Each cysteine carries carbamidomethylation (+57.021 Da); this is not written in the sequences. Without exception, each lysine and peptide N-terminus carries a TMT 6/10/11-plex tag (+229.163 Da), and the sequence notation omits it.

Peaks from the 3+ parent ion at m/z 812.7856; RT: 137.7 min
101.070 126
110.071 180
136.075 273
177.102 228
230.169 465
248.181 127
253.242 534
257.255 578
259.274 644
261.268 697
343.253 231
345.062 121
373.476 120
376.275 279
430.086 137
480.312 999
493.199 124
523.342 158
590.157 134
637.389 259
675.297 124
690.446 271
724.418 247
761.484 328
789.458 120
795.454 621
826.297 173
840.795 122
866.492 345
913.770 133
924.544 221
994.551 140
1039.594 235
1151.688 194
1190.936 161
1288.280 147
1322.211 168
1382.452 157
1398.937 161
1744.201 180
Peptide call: IHPLAYNLQYQAASNFK, confident
Molecular formula: C108[13C]8H176N26[15N]2O29
Theoretical neutral mass: 2435.3367 Da
Error: -0.7 ppm
Matched intensity: 48%
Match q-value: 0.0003
Neutral mass: 2435.335 Da
Order not fixed by the main ion series: P3-L4, N7-Y10
Peaks accounted for:
101.070 126 immonium Q
110.071 180 immonium H
136.075 273 immonium Y
177.102 228 ?
230.169 465 whole tag
248.181 127 ?
253.242 534 ?
257.255 578 ?
259.274 644 ?
261.268 697 ?
343.253 231 b1
345.062 121 ?
373.476 120 ?
376.275 279 y1
430.086 137 ?
480.312 999 b2
493.199 124 ?
523.342 158 y2
590.157 134 ?
637.389 259 y3
675.297 124 ?
690.446 271 b4
724.418 247 y4
761.484 328 b5
789.458 120 ?
795.454 621 y5
826.297 173 ?
840.795 122 ?
866.492 345 y6
913.770 133 ?
924.544 221 b6
994.551 140 y7
1039.594 235 ?
1151.688 194 ?
1190.936 161 ?
1288.280 147 ?
1322.211 168 ?
1382.452 157 ?
1398.937 161 ?
1744.201 180 ?

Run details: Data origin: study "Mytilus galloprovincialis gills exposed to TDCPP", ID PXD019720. Species sampled: Mytilus galloprovincialis. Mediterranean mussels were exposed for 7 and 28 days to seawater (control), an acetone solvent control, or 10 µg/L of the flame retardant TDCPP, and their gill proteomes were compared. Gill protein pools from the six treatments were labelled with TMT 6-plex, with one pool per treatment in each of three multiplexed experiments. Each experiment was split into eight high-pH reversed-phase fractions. Gill proteins extracted in urea/thiourea/CHAPS, pooled (4 gills), acetone-precipitated, reduced, alkylated, trypsin-digested, TMT6plex-labelled, high-pH reversed-phase fractionated (8 fractions); nanoLC-MS/MS on an LTQ Orbitrap Elite. Experimental condition: run type: fraction series; material: gills; mixed conditions: control, solvent control (acetone) and TDCPP 10 µg/L at 7 and 28 days; extract: high pH reversed-phase peptide fraction; fraction: fraction 8. Digestion enzyme: trypsin. Instrument | LTQ Orbitrap Elite.